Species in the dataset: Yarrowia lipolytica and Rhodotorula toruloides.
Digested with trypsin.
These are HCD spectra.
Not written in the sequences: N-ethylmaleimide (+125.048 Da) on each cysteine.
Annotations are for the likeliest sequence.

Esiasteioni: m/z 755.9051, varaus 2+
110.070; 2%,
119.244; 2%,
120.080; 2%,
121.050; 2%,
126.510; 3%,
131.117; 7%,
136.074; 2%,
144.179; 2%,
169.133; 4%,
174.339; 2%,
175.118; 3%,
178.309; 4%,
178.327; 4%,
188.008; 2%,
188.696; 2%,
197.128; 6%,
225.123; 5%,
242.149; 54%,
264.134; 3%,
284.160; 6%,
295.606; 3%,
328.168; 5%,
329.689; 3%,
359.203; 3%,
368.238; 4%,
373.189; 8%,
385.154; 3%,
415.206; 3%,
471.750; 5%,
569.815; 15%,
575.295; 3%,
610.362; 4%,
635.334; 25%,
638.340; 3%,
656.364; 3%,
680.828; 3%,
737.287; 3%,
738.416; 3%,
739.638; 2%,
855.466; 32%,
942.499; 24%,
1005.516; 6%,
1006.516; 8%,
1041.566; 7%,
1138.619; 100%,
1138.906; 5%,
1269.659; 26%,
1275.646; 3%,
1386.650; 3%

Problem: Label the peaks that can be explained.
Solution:
* 175.12 = y1
* 359.20 = y3
* 855.47 = y9
* 942.50 = y10
* 471.75 = y10²⁺
* 1041.57 = y11
* 1138.62 = y12
* 569.82 = y12²⁺
* 1269.66 = y13
* 635.33 = y13²⁺
* 242.15 = b2
* 373.19 = b3
* 225.12 = b2-NH3
* 169.13 = internal PV-CO
* 197.13 = internal PV
* 284.16 = internal PVS
* 328.17 = internal MPV

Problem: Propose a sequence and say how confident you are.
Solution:
- LQMPVSPASGALSPR: 99%